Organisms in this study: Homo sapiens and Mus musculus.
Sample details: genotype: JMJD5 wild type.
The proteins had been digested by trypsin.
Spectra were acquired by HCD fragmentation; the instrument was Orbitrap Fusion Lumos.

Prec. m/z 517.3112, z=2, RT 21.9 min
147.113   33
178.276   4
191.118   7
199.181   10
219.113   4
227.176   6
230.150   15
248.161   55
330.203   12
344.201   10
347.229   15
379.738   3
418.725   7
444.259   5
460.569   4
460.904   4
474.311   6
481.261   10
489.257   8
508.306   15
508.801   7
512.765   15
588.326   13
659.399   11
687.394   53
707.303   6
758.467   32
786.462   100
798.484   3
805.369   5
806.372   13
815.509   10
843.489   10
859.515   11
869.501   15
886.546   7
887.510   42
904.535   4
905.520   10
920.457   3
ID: FANRVVVTK (99%)
Modified residues: none; Elemental formula: C47H80N14O12; Matched intensity: 80%; Bond coverage: 7 of 8; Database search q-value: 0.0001; Measured neutral mass: 1032.608 Da
Annotated peaks:
| m/z | ion |
|---|---|
| 147.113 | y1 |
| 248.161 | y2 |
| 347.229 | y3 |
| 815.509 | y7 |
| 886.546 | y8 |
| 219.113 | b2 |
| 489.257 | b4 |
| 588.326 | b5 |
| 687.394 | b6 |
| 344.201 | b6^2 |
| 786.462 | b7 |
| 887.510 | b8 |
| 444.259 | b8^2 |
| 230.150 | y2-H2O |
| 330.203 | y3-NH3 |
| 798.484 | y7-NH3 |
| 869.501 | b8-H2O |
| 191.118 | a2 |
| 659.399 | a6 |
| 758.467 | a7 |
| 859.515 | a8 |
| 508.306 | p-H2O^2 |
| 508.801 | p-NH3^2 |